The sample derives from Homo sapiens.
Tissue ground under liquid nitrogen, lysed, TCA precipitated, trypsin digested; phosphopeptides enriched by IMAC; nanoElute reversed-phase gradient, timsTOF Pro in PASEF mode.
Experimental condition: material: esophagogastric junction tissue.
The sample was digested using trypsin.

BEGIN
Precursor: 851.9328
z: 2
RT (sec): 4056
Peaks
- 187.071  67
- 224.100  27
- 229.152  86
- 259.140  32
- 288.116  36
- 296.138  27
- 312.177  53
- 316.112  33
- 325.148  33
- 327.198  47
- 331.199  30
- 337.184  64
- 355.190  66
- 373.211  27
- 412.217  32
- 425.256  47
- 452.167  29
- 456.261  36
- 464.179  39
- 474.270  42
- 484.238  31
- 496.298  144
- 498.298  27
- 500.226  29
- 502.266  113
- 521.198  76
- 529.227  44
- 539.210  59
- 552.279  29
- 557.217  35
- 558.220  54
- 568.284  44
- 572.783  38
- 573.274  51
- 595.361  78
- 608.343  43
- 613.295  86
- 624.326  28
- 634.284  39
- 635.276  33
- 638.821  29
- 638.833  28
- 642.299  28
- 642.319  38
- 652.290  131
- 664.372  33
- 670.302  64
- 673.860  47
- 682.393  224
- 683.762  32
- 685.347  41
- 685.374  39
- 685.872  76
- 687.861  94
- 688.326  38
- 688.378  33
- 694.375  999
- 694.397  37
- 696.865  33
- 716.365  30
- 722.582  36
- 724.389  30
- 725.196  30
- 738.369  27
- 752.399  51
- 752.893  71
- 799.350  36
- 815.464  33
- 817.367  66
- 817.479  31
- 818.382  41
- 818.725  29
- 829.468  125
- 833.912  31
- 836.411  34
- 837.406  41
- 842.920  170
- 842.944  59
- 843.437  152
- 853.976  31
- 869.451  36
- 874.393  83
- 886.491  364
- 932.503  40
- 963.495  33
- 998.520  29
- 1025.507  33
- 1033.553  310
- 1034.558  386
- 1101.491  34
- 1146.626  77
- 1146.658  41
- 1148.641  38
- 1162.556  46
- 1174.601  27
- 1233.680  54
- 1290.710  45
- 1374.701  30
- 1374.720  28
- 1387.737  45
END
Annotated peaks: 312.177 = y2 +HR, 425.256 = y3 +L, 496.298 = y4 +A, 595.361 = y5 +V, 682.393 = y6 +S, 829.468 = y7 +F, 886.491 = y8 +G, 1033.553 = y9 +F, 1146.626 = y10 +L, 1233.680 = y11 +S, 1290.710 = y12 +G, 1387.737 = y13 +P, 694.375 = y13²⁺, 187.071 = b2 +EG, 316.112 = b3 +E, 557.217 = b6 +PGS, 670.302 = b7 +L, 817.367 = b8 +F, 874.393 = b9 +G, 869.451 = y8-NH3, 608.343 = y11-H2O²⁺, 685.374 = y13-H2O²⁺, 685.872 = y13-NH3²⁺, 539.210 = b6-H2O, 652.290 = b7-H2O, 799.350 = b8-H2O, 288.116 = a3, 529.227 = a6, 842.920 = precursor-H2O²⁺, 502.266 = int(PGSLF), 1034.558 = y9+i
Match: EGEPGSLFGFSVALHR, probability 99%
Theoretical neutral mass: 1701.8475 Da
Mass error: +2.1 ppm
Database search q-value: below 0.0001
Protein match: Integrin alpha-7 (ITGA7, Q13683)
Residues the ladder does not order: E1-G2, H15-R16